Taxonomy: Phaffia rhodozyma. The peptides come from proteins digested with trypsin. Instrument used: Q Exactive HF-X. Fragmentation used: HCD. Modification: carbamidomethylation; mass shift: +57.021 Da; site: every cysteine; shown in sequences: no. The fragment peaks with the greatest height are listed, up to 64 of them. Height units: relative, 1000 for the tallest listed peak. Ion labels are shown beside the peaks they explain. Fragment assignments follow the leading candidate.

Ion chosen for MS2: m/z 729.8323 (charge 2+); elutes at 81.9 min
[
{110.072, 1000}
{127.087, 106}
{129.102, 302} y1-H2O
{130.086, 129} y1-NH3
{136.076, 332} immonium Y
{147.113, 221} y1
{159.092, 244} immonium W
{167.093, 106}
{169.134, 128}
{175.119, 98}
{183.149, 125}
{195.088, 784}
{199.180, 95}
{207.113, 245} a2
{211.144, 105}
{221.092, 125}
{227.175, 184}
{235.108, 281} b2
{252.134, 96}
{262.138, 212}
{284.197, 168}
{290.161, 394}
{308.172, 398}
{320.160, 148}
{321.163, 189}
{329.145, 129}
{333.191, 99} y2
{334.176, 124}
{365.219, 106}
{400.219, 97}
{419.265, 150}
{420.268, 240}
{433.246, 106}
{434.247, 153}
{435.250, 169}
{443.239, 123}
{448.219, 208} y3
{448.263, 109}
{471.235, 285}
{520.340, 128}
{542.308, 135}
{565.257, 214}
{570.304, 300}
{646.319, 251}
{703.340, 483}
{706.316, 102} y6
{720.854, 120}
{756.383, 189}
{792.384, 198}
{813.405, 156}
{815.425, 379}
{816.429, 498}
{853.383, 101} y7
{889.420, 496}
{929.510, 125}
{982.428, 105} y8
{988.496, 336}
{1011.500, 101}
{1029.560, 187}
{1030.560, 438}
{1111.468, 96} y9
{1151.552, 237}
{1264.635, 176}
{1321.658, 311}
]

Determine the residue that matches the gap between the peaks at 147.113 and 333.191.
Peak-to-peak difference 186.078; matches tryptophan (W), residue mass 186.079.

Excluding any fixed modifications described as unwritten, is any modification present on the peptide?
Modifications to report: none.

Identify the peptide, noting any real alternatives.
AYLEEFGSNDWK, high
Apparently also in the isolation window: HGLYVWGPTWDK (2+, m/z 729.86): b2 at 195.088; y2 at 262.138; b3 at 308.172; b4 at 471.235; b5 at 570.304; y5 at 646.319; y6 at 703.340; b6 at 756.383; b7 at 813.405; y7 at 889.420; b9 at 1011.500; y9 at 1151.552; y10 at 1264.635; y11 at 1321.658